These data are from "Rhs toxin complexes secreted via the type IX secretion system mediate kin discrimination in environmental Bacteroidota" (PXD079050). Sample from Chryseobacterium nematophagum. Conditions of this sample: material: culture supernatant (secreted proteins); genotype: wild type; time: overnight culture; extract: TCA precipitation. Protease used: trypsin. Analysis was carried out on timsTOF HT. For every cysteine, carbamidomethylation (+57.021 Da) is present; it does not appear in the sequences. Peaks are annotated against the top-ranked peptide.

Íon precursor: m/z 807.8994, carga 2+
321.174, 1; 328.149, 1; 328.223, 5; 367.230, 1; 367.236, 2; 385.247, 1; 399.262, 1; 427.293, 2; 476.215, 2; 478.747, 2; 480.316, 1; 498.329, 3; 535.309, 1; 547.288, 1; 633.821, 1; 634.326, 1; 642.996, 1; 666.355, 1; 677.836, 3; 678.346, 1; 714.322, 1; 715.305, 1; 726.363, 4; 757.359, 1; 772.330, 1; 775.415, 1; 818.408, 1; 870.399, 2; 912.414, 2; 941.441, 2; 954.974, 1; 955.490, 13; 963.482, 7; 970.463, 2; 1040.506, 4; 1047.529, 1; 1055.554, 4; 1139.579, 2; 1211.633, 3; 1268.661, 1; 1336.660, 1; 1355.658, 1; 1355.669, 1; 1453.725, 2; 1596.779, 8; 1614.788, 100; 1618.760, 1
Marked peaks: y3 = 321.174; b4 = 476.215; y5 = 535.309; y11 2+ = 634.326; y6 = 666.355; y12 2+ = 677.836; y13 2+ = 726.363; b7 = 818.408; y8 = 912.414; y9 = 1040.506; y10 = 1139.579; y12-H2O = 1336.660; prec = 1614.788
Match: YPSQVKDMMTISSK (good)
Modified residues: none | Molecular formula: C69H115N17O23S2 | Calculated monoisotopic mass: 1613.7793 Da | Precursor error: +3.1 ppm | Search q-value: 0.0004 | Precursor neutral mass: 1613.784 Da | Order taken from the database: T10-I11, S12-K14